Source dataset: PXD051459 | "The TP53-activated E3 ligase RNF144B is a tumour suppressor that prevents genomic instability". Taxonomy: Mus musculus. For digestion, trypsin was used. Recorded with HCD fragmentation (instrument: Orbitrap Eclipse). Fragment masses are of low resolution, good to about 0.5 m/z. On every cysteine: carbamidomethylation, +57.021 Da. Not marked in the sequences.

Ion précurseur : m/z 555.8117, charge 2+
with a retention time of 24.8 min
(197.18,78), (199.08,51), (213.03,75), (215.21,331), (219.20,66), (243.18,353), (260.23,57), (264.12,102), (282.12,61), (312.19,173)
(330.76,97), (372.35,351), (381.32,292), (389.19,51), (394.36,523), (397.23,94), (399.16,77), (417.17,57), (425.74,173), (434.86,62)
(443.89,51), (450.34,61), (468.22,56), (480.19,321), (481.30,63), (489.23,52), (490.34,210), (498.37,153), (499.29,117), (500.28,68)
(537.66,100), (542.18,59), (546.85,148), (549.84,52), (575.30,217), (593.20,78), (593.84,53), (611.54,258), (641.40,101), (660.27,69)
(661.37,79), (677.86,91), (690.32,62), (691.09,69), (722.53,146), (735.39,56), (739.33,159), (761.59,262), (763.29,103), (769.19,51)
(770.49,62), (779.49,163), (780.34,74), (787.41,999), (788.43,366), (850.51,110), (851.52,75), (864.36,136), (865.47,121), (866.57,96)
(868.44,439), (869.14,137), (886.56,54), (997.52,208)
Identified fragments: 260.23 y2 +IK, 397.23 y3 +H, 498.37 y4 +T, 611.54 y5 +I, 739.33 y6 +Q, 868.44 y7 +E, 434.86 y7++, 997.52 y8 +E, 243.18 b2 +LE, 372.35 b3 +E, 722.53 y6-NH3, 850.51 y7-H2O, 215.21 a2, 546.85 prec-H2O++
Potential peptides:
* LEEQITHIK (0.99)
Modified residues: none
Chemical formula: C49H83N13O16
Calculated mass: 1109.6081 Da
Share of listed intensity explained: 30%
Protein: HAUS augmin-like complex subunit 3 (Haus3, Q8QZX2)
Position in protein: 324-332
Precursor neutral mass: 1109.609 Da
Residues the ladder does not order: I8-K9